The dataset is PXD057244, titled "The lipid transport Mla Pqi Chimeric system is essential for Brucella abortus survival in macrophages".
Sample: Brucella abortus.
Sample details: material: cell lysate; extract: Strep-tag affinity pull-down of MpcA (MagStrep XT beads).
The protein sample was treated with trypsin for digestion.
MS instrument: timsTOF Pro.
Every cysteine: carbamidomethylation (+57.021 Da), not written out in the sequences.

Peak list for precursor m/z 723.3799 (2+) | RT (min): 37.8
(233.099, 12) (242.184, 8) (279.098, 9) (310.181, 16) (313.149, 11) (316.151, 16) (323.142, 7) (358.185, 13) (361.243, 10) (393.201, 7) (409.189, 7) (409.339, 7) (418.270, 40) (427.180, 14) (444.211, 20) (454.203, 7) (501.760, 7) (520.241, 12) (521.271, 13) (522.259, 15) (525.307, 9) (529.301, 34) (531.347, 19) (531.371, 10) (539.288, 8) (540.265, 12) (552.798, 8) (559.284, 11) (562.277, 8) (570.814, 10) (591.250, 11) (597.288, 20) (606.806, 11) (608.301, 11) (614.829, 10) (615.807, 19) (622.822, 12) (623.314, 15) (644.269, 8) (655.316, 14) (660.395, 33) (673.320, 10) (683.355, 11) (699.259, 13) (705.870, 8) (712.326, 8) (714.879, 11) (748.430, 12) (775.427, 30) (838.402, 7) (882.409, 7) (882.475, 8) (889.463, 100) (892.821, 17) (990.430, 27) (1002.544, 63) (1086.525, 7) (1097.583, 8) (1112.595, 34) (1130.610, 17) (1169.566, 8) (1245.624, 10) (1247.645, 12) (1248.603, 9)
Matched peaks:
361.24: y3
418.27: y4
531.35: y5
660.40: y6
775.43: y7
889.46: y8
1002.54: y9
1130.61: y10
1245.62: y11
623.31: y11^2
316.15: b3
444.21: b4
242.18: y2-H2O
1112.60: y10-H2O
427.18: b4-NH3
539.29: b5-H2O
540.27: b5-NH3
714.88: precursor-NH3^2
Possible identities:
1. SLDQLNDELGTLK (near certain)
Elemental formula: C61H104N16O24
Monoisotopic mass: 1444.7409 Da
Precursor mass error: +3.0 ppm
Share of listed intensity explained: 47%
Cleavages seen: 9 of 12
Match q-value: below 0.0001
Source protein: Large ribosomal subunit protein uL29 (rpmC, Q57CR6)
Location: 10-22
Species: Brucella abortus
Neutral mass: 1444.745 Da
Order taken from the database: S1-L2, T11-K13